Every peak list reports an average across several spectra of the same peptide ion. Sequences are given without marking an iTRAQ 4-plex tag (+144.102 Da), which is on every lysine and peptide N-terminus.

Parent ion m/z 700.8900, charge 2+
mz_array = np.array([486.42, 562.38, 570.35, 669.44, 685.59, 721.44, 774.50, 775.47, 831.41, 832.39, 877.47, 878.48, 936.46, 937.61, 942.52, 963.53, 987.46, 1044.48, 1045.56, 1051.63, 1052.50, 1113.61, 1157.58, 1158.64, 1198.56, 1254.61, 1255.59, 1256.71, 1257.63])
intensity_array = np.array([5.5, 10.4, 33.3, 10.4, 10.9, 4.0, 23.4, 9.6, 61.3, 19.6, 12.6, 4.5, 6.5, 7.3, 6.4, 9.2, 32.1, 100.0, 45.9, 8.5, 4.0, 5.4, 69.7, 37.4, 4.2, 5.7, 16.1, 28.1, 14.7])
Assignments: 774.50 is y8; 831.41 is y9; 987.46 is y11; 1044.48 is y12; 1157.58 is y13; 570.35 is b5; 942.52 is b10; 1198.56 is a13; 775.47 is y8 isotope; 832.39 is y9 isotope; 1045.56 is y12 isotope; 1158.64 is y13 isotope
Proposed sequence: VIGVGGGGSNAVNR (high, 90%)
Formula: C55[13C]3H101N20[15N]O19
Calculated monoisotopic mass: 1399.7654 Da
Backbone bonds with an ion: 6 of 13
Residues whose order the peaks leave open: V4-G5, G7-N10, A11-R14

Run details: Organism of origin: Arabidopsis thaliana. MS/MS fragmentation: CID. Fragment m/z values are accurate only to about 0.5.